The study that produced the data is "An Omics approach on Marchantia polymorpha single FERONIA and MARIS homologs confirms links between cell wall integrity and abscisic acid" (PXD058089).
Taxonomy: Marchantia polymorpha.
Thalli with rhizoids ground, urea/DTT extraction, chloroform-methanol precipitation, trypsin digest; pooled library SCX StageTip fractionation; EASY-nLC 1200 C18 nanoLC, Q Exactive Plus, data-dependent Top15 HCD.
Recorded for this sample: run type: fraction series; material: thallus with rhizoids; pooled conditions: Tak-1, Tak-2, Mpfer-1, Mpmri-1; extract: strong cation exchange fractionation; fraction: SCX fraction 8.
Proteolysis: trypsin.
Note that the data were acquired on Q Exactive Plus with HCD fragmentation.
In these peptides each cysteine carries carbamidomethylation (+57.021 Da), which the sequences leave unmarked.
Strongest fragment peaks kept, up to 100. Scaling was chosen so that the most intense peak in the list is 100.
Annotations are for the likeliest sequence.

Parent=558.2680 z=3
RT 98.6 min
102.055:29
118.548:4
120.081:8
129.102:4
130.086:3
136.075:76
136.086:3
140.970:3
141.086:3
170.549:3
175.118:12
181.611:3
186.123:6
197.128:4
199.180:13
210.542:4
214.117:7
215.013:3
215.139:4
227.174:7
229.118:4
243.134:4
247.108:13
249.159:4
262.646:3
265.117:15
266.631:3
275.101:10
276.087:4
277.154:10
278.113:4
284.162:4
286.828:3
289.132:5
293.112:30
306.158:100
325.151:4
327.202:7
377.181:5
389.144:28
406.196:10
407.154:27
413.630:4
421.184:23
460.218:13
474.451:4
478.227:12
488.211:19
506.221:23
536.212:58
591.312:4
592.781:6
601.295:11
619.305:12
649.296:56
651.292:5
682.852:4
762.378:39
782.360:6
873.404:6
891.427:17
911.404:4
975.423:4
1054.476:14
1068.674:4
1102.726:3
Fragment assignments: a1 = 102.055 | Imm-Y = 136.075 | y1 = 175.118 | int(NV-CO) = 186.123 | int(LL-CO) = 199.180 | int(NV) = 214.117 | int(EL-CO) = 215.139 | int(LL) = 227.174 | int(LD) = 229.118 | int(EL) = 243.134 | int(IY-CO) = 249.159 | a2 = 265.117 | b2-H2O = 275.101 | int(IY) = 277.154 | int(YN) = 278.113 | y2-NH3 = 289.132 | b2 = 293.112 | y2 = 306.158 | y5^2+ = 325.151 | int(NVI) = 327.202 | int(YNV) = 377.181 | b3-H2O = 389.144 | int(IYE) = 406.196 | b3 = 407.154 | y3 = 421.184 | a4 = 478.227 | b4-H2O = 488.211 | b4 = 506.221 | y4 = 536.212 | a5 = 591.312 | b5-H2O = 601.295 | b5 = 619.305 | y5 = 649.296 | y6 = 762.378 | y7-H2O = 873.404 | y7 = 891.427 | b7 = 911.404 | y8 = 1054.476
Likeliest peptide: EYNVIYELLDDMR
Confidence: secure, 99%
Mods: none
Molecular formula: C74H113N17O25S
Calculated monoisotopic mass: 1671.7814 Da
Explained intensity: 85%
Backbone bonds with an ion: 11 of 12
Residues the ladder does not order: E1-Y2